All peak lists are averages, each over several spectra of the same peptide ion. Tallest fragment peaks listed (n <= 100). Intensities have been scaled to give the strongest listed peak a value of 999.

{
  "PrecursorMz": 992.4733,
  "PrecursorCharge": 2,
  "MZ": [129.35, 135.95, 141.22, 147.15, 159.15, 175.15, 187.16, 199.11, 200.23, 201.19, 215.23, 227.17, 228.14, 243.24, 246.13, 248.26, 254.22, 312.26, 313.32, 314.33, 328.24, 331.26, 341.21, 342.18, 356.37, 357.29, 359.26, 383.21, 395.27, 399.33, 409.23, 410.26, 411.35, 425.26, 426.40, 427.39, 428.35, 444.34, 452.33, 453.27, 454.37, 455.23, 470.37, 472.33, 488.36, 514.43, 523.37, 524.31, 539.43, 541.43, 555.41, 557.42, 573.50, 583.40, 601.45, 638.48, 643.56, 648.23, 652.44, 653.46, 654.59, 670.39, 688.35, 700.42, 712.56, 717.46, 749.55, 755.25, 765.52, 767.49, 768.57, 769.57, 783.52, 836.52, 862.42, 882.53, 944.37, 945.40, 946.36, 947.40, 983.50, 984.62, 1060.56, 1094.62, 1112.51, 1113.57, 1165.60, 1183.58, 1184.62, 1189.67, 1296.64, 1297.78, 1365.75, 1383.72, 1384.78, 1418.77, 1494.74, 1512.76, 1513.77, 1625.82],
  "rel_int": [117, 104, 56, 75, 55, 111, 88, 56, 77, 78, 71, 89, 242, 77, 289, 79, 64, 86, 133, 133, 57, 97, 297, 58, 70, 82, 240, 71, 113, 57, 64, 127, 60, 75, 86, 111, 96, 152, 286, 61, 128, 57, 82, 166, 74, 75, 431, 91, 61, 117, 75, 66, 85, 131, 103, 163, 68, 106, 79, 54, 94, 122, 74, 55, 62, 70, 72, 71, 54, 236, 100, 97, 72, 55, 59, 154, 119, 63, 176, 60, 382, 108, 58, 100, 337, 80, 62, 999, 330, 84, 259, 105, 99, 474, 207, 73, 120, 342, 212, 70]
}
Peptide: SGTLLESIAETDEDAGFTK
Match confidence: 99%
Modifications: none; Elemental formula: C84H134N20O35; Calculated mass: 1982.9320 Da; Share of listed intensity explained: 61%
Labelled peaks: 147.15: y1 +K | 248.26: y2 +T | 395.27: y3 +F | 452.33: y4 +G | 523.37: y5 +A | 638.48: y6 +D | 767.49: y7 +E | 882.53: y8 +D | 1112.51: y10 +ET | 1183.58: y11 +A | 1296.64: y12 +I | 1383.72: y13 +S | 1512.76: y14 +E | 1625.82: y15 +L | 246.13: b3 +SGT | 359.26: b4 +L | 472.33: b5 +L | 601.45: b6 +E | 688.35: b7 +S | 749.55: y7-18 | 1094.62: y10-18 | 1165.60: y11-18 | 1365.75: y13-18 | 1494.74: y14-18 | 228.14: b3-18 | 341.21: b4-18 | 454.37: b5-18 | 583.40: b6-18 | 670.39: b7-18 | 783.52: b8-18 | 331.26: a4 | 444.34: a5 | 1189.67: a12 | 453.27: y4 iso1 | 524.31: y5 iso1 | 768.57: y7 iso1 | 1113.57: y10 iso1 | 1184.62: y11 iso1 | 1297.78: y12 iso1 | 1384.78: y13 iso1 | 1513.77: y14 iso1

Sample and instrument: The sample analysed here came from Zea mays. The peptide ions were fragmented by HCD. Fragment tolerance: 0.5 m/z.